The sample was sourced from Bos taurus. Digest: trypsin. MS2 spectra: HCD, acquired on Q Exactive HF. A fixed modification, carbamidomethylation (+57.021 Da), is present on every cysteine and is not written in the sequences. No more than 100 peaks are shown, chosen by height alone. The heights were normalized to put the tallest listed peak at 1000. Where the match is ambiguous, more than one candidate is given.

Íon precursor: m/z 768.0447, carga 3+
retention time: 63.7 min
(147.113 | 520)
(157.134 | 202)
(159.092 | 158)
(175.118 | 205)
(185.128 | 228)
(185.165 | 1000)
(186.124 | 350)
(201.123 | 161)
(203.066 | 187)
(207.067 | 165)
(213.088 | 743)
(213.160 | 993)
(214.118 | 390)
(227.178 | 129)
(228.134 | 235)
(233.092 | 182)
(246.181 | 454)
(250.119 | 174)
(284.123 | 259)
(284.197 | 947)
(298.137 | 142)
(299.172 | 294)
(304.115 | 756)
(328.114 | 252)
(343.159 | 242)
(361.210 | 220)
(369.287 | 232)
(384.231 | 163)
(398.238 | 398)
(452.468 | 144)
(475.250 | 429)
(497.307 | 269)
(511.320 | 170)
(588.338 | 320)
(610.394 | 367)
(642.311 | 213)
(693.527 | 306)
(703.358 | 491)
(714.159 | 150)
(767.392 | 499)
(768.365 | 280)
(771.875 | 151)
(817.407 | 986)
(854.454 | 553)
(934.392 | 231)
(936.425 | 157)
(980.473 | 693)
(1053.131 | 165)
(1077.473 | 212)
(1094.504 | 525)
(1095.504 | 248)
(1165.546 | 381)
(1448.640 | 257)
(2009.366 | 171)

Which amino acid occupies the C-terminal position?
K (lysine).

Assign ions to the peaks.
y1: 147.113
y2: 246.181
y3: 361.210
y4: 475.250
y5: 588.338
y6: 703.358
y7: 817.407
y8: 980.473
y9: 1094.504
y10: 1165.546
y13: 1448.640
b2: 213.160
b3: 284.197
b5: 511.320
b6: 610.394
b8: 854.454
y9-NH3: 1077.473
a2: 185.165
internal IA-CO: 157.134
internal IA: 185.128
internal NV-CO: 186.124
internal DP: 213.088
internal NV: 214.118
internal IN: 228.134
internal PDA: 284.123
internal AIN: 299.172
internal DPD: 328.114
internal NVE: 343.159
internal AINV: 398.238
y9 13C: 1095.504

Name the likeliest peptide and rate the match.
VIAINVEDPDAANYNDINDVK
Match confidence: 0.99

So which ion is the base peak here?
m/z 185.165 = a2; the first 2 residues (VI), charge 1+, minus CO.

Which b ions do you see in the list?
b2, b3, b5, b6 and b8.

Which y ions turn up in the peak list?
y1, y2, y3, y4, y5, y6, y7, y8, y9, y10 and y13.